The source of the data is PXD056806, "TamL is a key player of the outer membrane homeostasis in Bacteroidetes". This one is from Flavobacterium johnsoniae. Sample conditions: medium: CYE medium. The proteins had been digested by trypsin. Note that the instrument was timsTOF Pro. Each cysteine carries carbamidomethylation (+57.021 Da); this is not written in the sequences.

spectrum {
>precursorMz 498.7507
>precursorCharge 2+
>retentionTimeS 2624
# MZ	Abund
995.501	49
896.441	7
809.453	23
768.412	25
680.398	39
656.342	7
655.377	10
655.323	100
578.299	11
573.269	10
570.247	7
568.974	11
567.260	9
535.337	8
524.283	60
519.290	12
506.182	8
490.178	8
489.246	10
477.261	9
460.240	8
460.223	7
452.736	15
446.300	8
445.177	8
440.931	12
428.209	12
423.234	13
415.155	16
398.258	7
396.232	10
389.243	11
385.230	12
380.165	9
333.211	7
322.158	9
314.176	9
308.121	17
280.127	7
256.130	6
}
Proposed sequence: NNLMTFTR [0.99]
Calculated mass: 995.4859 Da | Share of listed intensity explained: 34% | Species: Flavobacterium johnsoniae | Neutral mass: 995.487 Da | Order not fixed by the main ion series: F6-R8
What each peak is:
y_5 655.32
y_4 524.28
y_6 768.41
y_3 423.23
int(MTF) 380.17
int(NLMT) 460.22